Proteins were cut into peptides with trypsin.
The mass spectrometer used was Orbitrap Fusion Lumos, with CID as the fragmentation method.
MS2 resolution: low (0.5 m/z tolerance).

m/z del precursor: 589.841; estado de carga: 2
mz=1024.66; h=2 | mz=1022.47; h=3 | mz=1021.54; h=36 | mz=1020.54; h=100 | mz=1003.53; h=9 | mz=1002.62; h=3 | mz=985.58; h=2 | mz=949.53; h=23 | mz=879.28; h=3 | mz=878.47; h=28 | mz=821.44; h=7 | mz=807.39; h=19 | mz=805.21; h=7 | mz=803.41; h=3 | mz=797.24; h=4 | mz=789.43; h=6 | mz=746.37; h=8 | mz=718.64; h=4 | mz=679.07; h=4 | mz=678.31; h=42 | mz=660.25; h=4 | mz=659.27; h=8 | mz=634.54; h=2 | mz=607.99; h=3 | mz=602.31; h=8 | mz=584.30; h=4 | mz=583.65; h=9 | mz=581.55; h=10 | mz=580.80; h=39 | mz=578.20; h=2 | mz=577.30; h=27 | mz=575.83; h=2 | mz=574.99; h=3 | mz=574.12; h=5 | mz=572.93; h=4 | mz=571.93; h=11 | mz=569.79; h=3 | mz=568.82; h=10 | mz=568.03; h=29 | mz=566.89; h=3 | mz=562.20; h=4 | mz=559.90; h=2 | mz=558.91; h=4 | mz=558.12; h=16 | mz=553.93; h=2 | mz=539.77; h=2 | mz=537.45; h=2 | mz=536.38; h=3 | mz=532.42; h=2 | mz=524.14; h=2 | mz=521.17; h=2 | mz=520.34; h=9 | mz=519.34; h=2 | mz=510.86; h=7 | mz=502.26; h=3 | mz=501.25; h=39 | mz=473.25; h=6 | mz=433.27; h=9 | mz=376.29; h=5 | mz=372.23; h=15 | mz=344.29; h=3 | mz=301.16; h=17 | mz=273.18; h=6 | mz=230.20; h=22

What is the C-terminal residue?
Lysine, symbol K.

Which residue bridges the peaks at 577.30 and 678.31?
That is a gap of 101.01, so it matches threonine (T) (residue mass 101.05).

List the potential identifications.
* [+229.1629]-AAETGSGK[+229.1629], probability 0.99

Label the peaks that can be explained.
376.29 is y1; 433.27 is y2; 520.34 is y3; 577.30 is y4; 678.31 is y5; 807.39 is y6; 878.47 is y7; 301.16 is b1; 372.23 is b2; 501.25 is b3; 602.31 is b4; 659.27 is b5; 746.37 is b6; 803.41 is b7; 789.43 is y6-H2O; 584.30 is b4-H2O; 273.18 is a1; 344.29 is a2; 473.25 is a3; 580.80 is precursor-H2O^2+; 521.17 is y3 isotope; 578.20 is y4 isotope; 660.25 is b5 isotope; 879.28 is y7 isotope

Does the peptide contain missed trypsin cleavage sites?
Missed sites: 0.

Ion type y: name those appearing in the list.
y1, y2, y3, y4, y5, y6 and y7.